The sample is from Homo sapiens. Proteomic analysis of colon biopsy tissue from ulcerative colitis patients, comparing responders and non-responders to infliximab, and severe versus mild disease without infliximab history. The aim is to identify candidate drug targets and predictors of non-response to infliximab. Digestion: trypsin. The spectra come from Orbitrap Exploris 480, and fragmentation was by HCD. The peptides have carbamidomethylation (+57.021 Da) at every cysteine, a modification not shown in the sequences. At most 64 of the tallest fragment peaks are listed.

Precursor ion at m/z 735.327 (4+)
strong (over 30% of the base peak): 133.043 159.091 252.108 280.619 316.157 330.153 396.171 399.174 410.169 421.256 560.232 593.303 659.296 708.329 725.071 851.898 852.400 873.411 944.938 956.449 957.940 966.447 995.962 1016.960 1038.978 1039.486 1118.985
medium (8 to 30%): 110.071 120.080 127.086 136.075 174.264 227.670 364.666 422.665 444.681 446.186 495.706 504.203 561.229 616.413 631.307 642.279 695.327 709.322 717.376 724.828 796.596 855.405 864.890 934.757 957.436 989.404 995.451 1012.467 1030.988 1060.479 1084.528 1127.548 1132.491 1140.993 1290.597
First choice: NHGHNVCSTWGNFHYK(carb)TFDGDVFR - 0.90
Chemical formula: C130H176N40O38S
Cleavages seen: 15 of 23
From protein: Mucin-2 (MUC2, Q02817)
Position in protein: 31-54
Observed mass: 2937.279 Da
Residues the ladder does not order: N1-H2, G3-H4, G11-H14, G20-D21, V22-R24
Peak annotations: 110.071: immonium H, 120.080: immonium F, 133.043: immonium C(cam), 136.075: immonium Y, 159.091: immonium W, 252.108: b2, 280.619: b5++, 330.153: b6++, 399.174: NFH internal, 410.169: b7++, 421.256: y3, 444.681: b8-H2O++, 446.186: b4, 495.706: b9-NH3++, 504.203: b9++, 560.232: b5, 593.303: y5, 631.307: a6, 642.279: b6-NH3, 659.296: b6, 708.329: y6, 855.405: y7, 864.890: y14-NH3++, 873.411: y14++, 956.449: y8, 957.436: y15-H2O++, 957.940: y15-NH3++, 966.447: y15++, 989.404: b9-H2O, 1016.960: y16++, 1060.479: y17++, 1127.548: y9, 1290.597: y10